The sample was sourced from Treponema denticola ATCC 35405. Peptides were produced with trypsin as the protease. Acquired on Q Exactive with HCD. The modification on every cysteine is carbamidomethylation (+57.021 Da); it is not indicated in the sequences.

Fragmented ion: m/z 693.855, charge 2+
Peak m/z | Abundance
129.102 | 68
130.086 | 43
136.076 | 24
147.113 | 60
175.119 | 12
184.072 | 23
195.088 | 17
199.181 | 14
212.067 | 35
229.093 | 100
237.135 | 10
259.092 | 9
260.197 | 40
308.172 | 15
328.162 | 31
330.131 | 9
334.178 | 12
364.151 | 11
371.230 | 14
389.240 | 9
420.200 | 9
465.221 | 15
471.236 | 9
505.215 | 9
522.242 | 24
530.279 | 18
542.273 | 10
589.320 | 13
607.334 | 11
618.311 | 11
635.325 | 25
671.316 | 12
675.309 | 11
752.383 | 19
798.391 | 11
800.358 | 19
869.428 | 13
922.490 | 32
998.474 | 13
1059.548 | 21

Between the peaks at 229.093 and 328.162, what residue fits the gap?
The residue matching the gap of 99.069 is valine (V), residue mass 99.068.

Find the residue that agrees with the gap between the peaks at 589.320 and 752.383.
Delta = 163.063; match: tyrosine (Y) (residue mass 163.063).

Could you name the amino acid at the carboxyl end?
K, lysine.

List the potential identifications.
{"NNVHGIYAEELK": 0.99}

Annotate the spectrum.
147.113 [y1], 260.197 [y2], 389.240 [y3], 589.320 [y5], 752.383 [y6], 922.490 [y8], 1059.548 [y9], 530.279 [y9++], 229.093 [b2], 328.162 [b3], 465.221 [b4], 522.242 [b5], 635.325 [b6], 798.391 [b7], 869.428 [b8], 998.474 [b9], 129.102 [y1-H2O], 130.086 [y1-NH3], 371.230 [y3-H2O], 212.067 [b2-NH3], 505.215 [b5-NH3], 607.334 [a6], 195.088 [internal HG], 237.135 [internal VH], 259.092 [internal EE], 308.172 [internal HGI], 330.131 [internal AEE], 334.178 [internal GIY], 364.151 [internal YAE], 471.236 [internal HGIY], 136.076 [immonium Y]

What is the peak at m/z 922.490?
Ion: y8. m/z: 922.490. Corresponds to the last 8 residues (GIYAEELK), charge 1+.

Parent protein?
Glycine reductase complex protein GrdD (grdD, Q73R52), residues 280 to 291.